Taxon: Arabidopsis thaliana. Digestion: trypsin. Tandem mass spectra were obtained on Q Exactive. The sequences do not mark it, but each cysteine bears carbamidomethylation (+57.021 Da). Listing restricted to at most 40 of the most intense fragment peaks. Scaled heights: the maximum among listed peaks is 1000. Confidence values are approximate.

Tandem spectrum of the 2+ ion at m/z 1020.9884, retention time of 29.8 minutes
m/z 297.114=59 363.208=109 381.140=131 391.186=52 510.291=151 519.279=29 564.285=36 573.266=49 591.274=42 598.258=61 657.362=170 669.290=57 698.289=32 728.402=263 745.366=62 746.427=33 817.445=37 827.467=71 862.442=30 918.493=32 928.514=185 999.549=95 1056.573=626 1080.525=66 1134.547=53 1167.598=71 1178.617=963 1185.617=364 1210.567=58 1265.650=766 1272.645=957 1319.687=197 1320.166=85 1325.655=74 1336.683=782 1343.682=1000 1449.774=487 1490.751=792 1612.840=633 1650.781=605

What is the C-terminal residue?
Lysine, K.

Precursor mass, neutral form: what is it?
Neutral mass: 2039.962 Da; formula: (m/z − 1.00728) × 2.

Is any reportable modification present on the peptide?
Nope.

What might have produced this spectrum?
AVGYCFASEGATVAFTYVK
Probability: 0.99

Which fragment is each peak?
1343.682 (y13) | 1272.645 (y12) | 1490.751 (y14) | 1056.573 (y10) | 1650.781 (y15) | 1185.617 (y11) | 728.402 (y6) | 928.514 (y8) | 657.362 (y5) | 510.291 (y4) | 999.549 (y9) | 827.467 (y7) | 1167.598 (y11-H2O) | 698.289 (b6)

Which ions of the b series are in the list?
b6.

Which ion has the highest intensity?
It is y13 at m/z 1343.682: the last 13 residues (ASEGATVAFTYVK), charge 1+.